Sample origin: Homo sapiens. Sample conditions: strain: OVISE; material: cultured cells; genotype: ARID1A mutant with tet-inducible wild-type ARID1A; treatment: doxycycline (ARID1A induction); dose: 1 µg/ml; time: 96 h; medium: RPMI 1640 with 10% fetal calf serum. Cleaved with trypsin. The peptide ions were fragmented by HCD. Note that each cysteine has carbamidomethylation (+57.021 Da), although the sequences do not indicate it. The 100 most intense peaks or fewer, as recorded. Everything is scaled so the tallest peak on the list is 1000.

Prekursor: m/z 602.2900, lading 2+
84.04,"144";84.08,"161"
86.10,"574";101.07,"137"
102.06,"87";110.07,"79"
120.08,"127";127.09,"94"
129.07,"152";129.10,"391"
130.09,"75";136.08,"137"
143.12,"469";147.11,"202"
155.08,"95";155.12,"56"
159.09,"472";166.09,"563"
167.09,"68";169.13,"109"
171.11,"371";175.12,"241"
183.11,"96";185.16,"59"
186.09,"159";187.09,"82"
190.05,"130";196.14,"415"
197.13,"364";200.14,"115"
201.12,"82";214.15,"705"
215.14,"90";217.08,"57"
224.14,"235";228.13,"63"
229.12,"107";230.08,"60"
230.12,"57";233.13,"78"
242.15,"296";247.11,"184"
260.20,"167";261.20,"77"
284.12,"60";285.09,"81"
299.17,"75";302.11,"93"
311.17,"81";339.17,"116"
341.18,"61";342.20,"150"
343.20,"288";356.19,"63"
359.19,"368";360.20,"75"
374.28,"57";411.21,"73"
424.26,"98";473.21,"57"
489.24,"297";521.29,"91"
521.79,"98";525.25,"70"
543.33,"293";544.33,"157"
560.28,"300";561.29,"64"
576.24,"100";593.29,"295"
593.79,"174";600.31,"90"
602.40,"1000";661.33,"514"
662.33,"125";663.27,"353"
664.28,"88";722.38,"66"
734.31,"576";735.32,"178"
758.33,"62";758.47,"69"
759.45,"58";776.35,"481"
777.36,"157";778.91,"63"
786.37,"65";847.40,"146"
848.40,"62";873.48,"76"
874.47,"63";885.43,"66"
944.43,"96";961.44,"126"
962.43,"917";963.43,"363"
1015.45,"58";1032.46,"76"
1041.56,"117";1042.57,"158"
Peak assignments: 147.11 [y1+] | 359.19 [y3+] | 576.24 [y5+] | 663.27 [y6+] | 734.31 [y7+] | 847.40 [y8+] | 961.44 [y9+] | 171.11 [b2+] | 242.15 [b3+] | 356.19 [b4+] | 129.10 [y1-H2O+] | 130.09 [y1-NH3+] | 341.18 [y3-H2O+] | 1015.45 [y10-NH3+] | 224.14 [b3-H2O+] | 339.17 [b4-NH3+] | 143.12 [a2+] | 214.15 [a3+] | 593.29 [parent-NH3++] | 299.17 [LAN internal] | 84.08 [immonium K-NH3] | 86.10 [immonium L/I] | 360.20 [y3+ 13C] | 593.79 [parent-NH3++ 13C] | 664.28 [y6+ 13C] | 735.32 [y7+ 13C] | 848.40 [y8+ 13C]
Ranking:
* GLANLASGCPDK with an M+1 precursor: fairly high
Modifications: only the fixed ones; Elemental formula: C49H83N15O18S; Calculated mass: 1201.5761 Da; Explained intensity: 35%; Cleavages seen: 8 of 11; Organism: Homo sapiens; Measured neutral mass: 1202.565 Da (M+1 peak); Stretches of unproven order: G1-L2, G8-C9, P10-D11